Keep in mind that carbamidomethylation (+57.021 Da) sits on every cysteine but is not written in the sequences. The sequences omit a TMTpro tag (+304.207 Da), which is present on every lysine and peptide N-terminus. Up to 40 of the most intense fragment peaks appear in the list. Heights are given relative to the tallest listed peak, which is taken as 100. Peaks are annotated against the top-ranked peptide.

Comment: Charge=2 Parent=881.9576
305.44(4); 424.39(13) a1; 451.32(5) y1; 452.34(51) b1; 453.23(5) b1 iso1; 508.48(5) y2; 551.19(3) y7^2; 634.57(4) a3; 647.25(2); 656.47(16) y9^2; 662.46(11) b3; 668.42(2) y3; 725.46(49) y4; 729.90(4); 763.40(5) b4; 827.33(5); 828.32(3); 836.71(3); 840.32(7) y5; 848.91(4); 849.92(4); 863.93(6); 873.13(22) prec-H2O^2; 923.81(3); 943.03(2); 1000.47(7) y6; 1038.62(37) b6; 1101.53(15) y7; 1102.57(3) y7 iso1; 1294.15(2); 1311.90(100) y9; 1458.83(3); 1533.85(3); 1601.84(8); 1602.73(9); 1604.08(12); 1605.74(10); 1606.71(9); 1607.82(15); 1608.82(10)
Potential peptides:
1. FPLTCDGCGK (confidence 99%)
Mods: only the fixed ones
Elemental formula: C64[13C]14H125N15[15N]4O22S2
Calculated monoisotopic mass: 1761.9039 Da
Precursor error: -1.8 ppm
Bonds covered: 8 of 9
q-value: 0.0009
Protein: TNF receptor-associated factor 2 (TRAF2, Q12933)
Protein positions: 185-194
Protein's organism: Homo sapiens
Order taken from the database: P2-L3

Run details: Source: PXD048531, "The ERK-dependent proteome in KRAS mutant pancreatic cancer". The sample material stems from Homo sapiens. Recorded for this sample: material: cultured cells; health: pancreatic ductal adenocarcinoma (KRAS mutant); extract: total peptides (global proteome); multiplexed conditions: SCH772984 1 uM vs vehicle (DMSO), 1 h and 24 h; fraction: 15. Cleaved with trypsin. Instrument and fragmentation method: Orbitrap Fusion Lumos, CID. Low-resolution MS/MS; allow 0.5 m/z on fragment masses.